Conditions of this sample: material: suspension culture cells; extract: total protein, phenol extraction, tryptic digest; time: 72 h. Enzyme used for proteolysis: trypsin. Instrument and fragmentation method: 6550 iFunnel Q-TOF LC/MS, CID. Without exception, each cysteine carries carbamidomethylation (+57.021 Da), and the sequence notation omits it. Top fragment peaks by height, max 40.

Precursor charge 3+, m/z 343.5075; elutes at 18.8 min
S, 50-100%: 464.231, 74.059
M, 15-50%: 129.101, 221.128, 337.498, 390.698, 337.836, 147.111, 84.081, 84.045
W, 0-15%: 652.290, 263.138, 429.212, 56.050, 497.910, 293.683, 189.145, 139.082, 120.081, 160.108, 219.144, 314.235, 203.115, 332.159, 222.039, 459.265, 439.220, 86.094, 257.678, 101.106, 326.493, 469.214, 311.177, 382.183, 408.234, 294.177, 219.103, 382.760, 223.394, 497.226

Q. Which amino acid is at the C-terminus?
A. Lysine, written K.

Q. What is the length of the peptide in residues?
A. Length: 8 residues.

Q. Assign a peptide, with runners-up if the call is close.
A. TFKDENFK
Assignment confidence: 99%

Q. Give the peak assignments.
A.
* 464.231 = y7^2
* 74.059 = y1^2
* 129.101 = y1-18
* 221.128 = a2
* 337.498 = prec-18^3
* 390.698 = y6^2
* 337.836 = prec-17^3
* 147.111 = y1
* 84.081 = immonium K-17
* 84.045 = immonium E-18
* 652.290 = y5
* 139.082 = y2-17^2
* 120.081 = immonium F
* 101.106 = immonium K
* 382.183 = y6-17^2
* 294.177 = y2

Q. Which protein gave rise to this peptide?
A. Peptidyl-prolyl cis-trans isomerase (L484_017475, W9QW97, Morus notabilis), residues 175 to 182.

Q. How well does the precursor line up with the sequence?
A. From the calculated m/z, 343.5064, an error of +3.1 ppm follows.

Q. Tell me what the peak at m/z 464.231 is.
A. m/z 464.231 = y7^2; the last 7 residues (FKDENFK), charge 2+.